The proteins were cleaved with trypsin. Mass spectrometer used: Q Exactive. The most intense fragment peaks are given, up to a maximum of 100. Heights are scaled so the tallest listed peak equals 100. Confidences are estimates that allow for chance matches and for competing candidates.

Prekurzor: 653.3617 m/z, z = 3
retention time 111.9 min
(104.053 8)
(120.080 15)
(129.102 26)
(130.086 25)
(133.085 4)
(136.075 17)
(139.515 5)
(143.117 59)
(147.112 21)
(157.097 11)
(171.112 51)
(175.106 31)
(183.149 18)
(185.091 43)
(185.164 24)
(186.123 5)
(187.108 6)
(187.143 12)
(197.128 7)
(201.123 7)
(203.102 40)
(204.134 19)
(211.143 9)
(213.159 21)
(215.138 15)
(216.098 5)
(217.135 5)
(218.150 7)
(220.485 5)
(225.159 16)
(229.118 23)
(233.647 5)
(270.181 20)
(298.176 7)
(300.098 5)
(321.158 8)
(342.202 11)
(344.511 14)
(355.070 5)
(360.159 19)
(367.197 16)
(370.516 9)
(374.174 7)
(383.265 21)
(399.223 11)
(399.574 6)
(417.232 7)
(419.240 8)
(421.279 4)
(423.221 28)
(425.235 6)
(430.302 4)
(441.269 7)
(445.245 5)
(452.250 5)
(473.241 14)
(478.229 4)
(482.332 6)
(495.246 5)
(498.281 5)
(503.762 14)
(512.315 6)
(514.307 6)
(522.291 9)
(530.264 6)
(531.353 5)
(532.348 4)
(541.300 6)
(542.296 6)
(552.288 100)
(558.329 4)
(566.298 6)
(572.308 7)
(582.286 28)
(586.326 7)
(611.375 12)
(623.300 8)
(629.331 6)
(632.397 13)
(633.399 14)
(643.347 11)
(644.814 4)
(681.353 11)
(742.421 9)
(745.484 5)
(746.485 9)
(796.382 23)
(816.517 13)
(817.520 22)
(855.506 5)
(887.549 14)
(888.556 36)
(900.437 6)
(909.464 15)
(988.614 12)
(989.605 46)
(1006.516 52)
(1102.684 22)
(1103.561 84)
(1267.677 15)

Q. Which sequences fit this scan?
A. GLVIVEMLPPIDVSQYGK, confident

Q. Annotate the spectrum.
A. 104.053 immonium M, 129.102 y1-18, 130.086 y1-17, 136.075 immonium Y, 143.117 a2, 147.112 y1, 171.112 b2, 183.149 internal LP-28, 185.164 internal LV-28, 186.123 y2-18, 187.108 y2-17, 201.123 internal VE-28, 204.134 y2, 211.143 internal LP, 213.159 internal LV, 216.098 internal SQ, 229.118 internal VE, 270.181 b3, 342.202 internal IVE, 360.159 internal VEM, 367.197 y3, 374.174 internal EML, 383.265 b4, 421.279 internal LPPI, 423.221 internal PPID, 425.235 internal PIDV, 441.269 internal VIVE, 473.241 internal IVEM, 478.229 y4-17, 482.332 b5, 495.246 y9-17^2, 503.762 y9^2, 522.291 internal PPIDV, 552.288 y10^2, 582.286 y5, 611.375 b6, 681.353 y6, 742.421 b7, 796.382 y7, 855.506 b8, 909.464 y8, 1006.516 y9, 1103.561 y10

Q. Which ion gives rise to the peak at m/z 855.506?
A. m/z 855.506 represents b8, namely the first 8 residues (GLVIVEML), charge 1+.

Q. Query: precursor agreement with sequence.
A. By calculation the m/z is 653.3604, which means an error of +2.0 ppm.

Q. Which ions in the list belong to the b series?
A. b2, b3, b4, b5, b6, b7 and b8.